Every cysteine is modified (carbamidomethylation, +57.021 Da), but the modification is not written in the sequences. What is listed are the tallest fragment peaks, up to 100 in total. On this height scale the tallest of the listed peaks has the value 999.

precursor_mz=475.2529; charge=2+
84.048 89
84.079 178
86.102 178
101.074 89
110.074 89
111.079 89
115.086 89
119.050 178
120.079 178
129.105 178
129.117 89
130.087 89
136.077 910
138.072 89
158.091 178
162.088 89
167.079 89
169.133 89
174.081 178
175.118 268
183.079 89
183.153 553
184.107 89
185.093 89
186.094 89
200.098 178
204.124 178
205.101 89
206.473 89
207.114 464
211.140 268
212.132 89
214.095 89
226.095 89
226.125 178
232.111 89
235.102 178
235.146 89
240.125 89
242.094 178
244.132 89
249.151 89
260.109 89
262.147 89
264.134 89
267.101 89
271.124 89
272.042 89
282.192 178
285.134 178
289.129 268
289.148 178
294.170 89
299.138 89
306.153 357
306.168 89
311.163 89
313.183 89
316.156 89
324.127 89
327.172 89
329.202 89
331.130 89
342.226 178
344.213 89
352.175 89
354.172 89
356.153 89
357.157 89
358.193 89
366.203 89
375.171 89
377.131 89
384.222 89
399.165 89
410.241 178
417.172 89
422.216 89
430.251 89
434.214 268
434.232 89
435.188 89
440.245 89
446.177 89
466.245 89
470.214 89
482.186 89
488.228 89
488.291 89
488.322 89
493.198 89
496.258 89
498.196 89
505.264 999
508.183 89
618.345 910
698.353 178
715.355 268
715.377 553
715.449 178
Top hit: YAPLAQMR
Assignment confidence: 0.99
Modified residues: none
Chemical formula: C42H68N12O11S
Bonds covered: 6 of 7
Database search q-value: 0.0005
Observed mass: 948.491 Da
Order not fixed by the main ion series: Y1-A2
Matched peaks: 505.264: y(4); 136.077: imm. Y; 618.345: y(5); 715.377: y(6); 207.114: a(2); 306.153: y(2); 175.118: y(1); 289.129: y(2)-NH3; 434.214: y(3); 158.091: y(1)-NH3; 235.102: b(2); 698.353: y(6)-NH3; 313.183: int. LAQ; 358.193: y(6)++; 417.172: y(3)-NH3; 466.245: precursor-H2O++; 488.228: y(4)-NH3

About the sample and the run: Sample conditions: organism: Helicobacter pylori. Proteolytic enzyme: trypsin.